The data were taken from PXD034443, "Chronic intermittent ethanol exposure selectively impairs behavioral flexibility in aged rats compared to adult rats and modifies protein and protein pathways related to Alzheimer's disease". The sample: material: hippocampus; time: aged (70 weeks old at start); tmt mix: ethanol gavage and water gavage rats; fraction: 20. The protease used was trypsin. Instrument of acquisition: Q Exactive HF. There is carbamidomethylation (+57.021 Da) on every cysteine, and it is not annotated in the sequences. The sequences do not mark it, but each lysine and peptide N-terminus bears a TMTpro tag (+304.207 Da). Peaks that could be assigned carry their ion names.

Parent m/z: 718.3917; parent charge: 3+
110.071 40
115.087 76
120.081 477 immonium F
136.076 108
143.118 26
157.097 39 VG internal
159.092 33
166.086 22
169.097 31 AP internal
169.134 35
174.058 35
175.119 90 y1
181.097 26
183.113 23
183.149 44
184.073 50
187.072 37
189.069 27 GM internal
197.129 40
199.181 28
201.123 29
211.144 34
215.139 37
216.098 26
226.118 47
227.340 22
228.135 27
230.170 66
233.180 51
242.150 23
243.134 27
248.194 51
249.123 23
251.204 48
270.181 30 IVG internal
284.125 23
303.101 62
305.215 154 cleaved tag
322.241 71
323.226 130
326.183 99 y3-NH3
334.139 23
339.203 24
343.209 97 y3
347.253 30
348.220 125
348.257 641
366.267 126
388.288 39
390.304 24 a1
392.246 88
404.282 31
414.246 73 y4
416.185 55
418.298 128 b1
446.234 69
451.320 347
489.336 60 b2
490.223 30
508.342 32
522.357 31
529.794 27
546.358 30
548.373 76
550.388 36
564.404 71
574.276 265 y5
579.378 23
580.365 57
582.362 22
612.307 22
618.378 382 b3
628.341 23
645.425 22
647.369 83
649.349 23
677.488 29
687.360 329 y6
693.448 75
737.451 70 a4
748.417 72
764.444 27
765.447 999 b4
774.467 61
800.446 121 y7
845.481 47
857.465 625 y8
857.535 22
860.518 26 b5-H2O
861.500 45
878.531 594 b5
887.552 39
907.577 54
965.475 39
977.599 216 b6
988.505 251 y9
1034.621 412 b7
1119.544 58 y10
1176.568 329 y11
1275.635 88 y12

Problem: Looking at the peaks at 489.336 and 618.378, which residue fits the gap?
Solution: A residue mass of 129.043, that of glutamate (E), matches the observed gap of 129.042.

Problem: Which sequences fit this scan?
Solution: LAEFIVGMMGILCAPAR [0.99]

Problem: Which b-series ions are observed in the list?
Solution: b1, b2, b3, b4, b5, b6 and b7.

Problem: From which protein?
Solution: T-complex 11 like 1 (Tcp11l1, A0A8I5ZPS2), residues 179 to 195.

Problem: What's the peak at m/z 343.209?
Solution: m/z 343.209 is due to y3, that is, the last 3 residues (PAR), charge 1+.

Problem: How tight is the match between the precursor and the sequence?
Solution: Taking 718.3917 as the calculated m/z, the error equals +0.1 ppm.